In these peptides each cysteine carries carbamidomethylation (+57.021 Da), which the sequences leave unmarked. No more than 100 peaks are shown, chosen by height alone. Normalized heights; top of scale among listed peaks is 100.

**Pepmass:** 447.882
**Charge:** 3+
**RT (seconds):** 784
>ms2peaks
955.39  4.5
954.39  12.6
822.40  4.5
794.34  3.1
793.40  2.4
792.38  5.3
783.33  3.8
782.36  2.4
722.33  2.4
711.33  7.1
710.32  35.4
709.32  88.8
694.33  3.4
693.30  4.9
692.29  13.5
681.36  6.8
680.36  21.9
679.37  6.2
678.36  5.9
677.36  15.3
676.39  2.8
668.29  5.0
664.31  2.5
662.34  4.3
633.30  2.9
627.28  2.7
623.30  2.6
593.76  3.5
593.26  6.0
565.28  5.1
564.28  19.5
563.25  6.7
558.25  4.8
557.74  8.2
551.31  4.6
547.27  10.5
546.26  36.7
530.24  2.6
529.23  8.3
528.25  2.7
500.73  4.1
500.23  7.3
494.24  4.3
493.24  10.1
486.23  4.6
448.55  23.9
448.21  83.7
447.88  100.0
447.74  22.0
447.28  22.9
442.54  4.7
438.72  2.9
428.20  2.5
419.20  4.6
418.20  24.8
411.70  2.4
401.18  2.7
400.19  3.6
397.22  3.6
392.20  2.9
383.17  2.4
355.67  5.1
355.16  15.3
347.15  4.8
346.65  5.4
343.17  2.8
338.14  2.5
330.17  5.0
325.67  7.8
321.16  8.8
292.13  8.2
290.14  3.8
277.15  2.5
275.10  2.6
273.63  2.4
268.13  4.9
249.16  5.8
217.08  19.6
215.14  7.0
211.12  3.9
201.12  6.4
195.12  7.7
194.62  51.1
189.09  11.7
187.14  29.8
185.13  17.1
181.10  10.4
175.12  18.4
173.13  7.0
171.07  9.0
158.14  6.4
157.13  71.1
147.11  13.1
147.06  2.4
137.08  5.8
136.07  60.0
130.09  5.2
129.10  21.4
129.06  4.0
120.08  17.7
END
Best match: ARDGYEFDGRR 99%
Theoretical neutral mass: 1340.6222 Da
From protein: Probable splicing factor, arginine/serine-rich 3 (rsp-3, Q9NEW6)
Location: 65-75
Peak annotations:
120.08  imm F
136.07  imm Y
137.08  imm Y 13C
175.12  y1
194.62  y3^2
195.12  y3^2 13C
211.12  b2-NH3
325.67  y5^2
338.14  b6-NH3^2
343.17  b3
346.65  b6^2
347.15  b6^2 13C
383.17  b4-NH3
400.19  b4
447.88  p^3
448.21  p^3 13C
448.55  p^3 13C2
486.23  y4-NH3
500.23  y8^2
500.73  y8^2 13C
557.74  y9^2
558.25  y9^2 13C
563.25  b5
627.28  y10-NH3^2
633.30  y5-NH3
664.31  a6
692.29  b6
693.30  b6 13C
954.39  b8
955.39  b8 13C

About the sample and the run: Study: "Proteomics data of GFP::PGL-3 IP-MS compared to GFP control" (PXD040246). The biological source of the sample is Caenorhabditis elegans. Protein digestion was performed with trypsin. Mass spectrometer: Orbitrap Exploris 480. Fragmentation method: HCD.